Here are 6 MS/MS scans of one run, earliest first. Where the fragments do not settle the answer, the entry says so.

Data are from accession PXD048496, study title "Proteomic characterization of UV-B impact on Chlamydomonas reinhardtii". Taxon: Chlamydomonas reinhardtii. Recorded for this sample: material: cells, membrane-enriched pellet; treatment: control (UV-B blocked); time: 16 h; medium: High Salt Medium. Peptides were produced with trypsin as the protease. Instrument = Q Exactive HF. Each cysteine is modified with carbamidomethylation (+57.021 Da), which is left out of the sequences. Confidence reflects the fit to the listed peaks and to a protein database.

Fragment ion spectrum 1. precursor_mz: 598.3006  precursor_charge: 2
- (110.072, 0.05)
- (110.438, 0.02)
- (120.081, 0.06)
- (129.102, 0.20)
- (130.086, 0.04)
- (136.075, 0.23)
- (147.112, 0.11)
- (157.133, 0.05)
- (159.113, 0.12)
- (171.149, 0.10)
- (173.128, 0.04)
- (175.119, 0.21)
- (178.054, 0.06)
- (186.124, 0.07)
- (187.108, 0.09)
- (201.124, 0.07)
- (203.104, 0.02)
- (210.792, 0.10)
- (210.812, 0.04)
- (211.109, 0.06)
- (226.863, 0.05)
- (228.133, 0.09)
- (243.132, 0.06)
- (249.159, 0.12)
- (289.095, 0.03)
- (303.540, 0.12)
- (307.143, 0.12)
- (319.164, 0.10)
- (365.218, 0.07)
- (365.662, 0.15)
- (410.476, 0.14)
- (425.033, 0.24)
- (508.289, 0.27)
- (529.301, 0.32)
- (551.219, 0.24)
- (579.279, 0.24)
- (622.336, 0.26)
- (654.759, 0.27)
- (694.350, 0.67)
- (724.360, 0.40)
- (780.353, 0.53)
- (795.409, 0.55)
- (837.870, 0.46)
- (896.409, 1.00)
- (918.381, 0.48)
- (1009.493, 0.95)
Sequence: SVLSDVAYGER
Match probability: 0.55
Assignments:
- 175.119: y1 +R
- 694.350: y6
- 896.409: y8 +SD
- 1009.493: y9 +L
- 187.108: b2 +SV
- 159.113: a2
- 136.075: imm(Y)

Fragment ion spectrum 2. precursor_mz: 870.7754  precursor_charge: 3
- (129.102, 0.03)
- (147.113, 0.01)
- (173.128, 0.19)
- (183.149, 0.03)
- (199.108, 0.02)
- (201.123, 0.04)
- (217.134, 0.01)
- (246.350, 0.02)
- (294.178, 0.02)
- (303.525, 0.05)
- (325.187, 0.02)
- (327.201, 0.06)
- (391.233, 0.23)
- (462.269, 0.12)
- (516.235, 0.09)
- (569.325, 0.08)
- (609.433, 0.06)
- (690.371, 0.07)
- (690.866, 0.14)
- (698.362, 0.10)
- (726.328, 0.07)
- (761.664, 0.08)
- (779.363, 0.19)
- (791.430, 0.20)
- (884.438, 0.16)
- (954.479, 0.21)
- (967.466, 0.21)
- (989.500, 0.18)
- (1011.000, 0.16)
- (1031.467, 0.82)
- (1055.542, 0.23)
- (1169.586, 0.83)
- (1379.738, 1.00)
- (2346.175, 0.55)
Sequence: TVPTKLEEGEM(ox)PLNTYSNKAPFK
Match probability: 0.90
Assignments:
- 147.113: y1 +K
- 294.178: y2 +F
- 391.233: y3 +P
- 462.269: y4 +A
- 791.430: y7 +SNK
- 1055.542: y9 +TY
- 1169.586: y10 +N
- 1379.738: y12 +PL
- 690.371: y12^2+
- 201.123: b2 +TV
- 1011.000: b18^2+
- 129.102: y1-H2O
- 2346.175: y21-CH4SO
- 173.128: a2
- 199.108: internal-PT
- 325.187: internal-PLN
- 327.201: internal-PTK
- 569.325: internal-PTKLE

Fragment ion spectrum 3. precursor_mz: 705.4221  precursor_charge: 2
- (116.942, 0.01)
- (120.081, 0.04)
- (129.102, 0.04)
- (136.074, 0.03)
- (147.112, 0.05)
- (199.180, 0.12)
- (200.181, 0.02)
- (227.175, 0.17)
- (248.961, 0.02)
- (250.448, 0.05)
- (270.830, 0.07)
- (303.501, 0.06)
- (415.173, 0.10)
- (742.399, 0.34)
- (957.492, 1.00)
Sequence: LLLIGSAPAAVDAAK
Match probability: 0.90
Assignments:
- 147.112: y1 +K
- 742.399: y8
- 957.492: y11 +GSA
- 227.175: b2 +LL
- 129.102: y1-H2O
- 199.180: a2
- 200.181: a2 isotope

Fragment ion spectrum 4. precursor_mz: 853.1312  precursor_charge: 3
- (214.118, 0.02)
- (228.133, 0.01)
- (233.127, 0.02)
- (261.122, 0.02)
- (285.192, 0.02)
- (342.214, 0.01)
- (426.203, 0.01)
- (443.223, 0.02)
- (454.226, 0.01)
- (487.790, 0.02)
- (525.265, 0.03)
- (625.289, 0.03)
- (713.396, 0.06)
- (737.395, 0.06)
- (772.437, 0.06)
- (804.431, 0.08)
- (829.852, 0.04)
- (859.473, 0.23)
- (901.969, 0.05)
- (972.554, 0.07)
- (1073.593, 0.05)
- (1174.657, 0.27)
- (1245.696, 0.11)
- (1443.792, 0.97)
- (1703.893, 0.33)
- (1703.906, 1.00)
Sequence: VGGVGGTNLVPYPTATTISPRPFGAK
Match probability: 0.90
Assignments:
- 772.437: y7
- 859.473: y8 +S
- 972.554: y9 +I
- 1073.593: y10 +T
- 1174.657: y11 +T
- 1245.696: y12 +A
- 1443.792: y14 +PT
- 1703.906: y16 +PY
- 214.118: b3 +VGG
- 713.396: y14-H2O^2+
- 625.289: b8-NH3
- 737.395: b9-H2O
- 228.133: internal-NL
- 233.127: internal-PY-CO
- 261.122: internal-PY

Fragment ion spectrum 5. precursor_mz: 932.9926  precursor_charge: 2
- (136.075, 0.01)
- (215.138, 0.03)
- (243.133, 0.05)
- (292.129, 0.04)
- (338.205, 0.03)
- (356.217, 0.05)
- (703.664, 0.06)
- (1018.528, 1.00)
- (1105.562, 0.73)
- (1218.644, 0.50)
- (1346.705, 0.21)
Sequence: EILYQLSPYQQDVIR
Match probability: 0.90
Assignments:
- 1018.528: y8
- 1105.562: y9 +S
- 1218.644: y10 +L
- 1346.705: y11 +Q
- 243.133: b2 +EI
- 356.217: b3 +L
- 338.205: b3-H2O
- 215.138: a2
- 292.129: internal-YQ
- 136.075: imm(Y)

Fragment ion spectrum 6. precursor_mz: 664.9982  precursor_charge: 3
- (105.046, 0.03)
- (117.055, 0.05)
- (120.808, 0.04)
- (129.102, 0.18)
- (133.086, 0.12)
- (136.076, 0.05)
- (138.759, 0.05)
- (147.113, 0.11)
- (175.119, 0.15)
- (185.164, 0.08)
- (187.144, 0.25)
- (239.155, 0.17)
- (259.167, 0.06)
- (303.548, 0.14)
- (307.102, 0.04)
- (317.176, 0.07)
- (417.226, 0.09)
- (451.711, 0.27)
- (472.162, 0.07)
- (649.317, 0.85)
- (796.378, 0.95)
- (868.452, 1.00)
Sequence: unidentified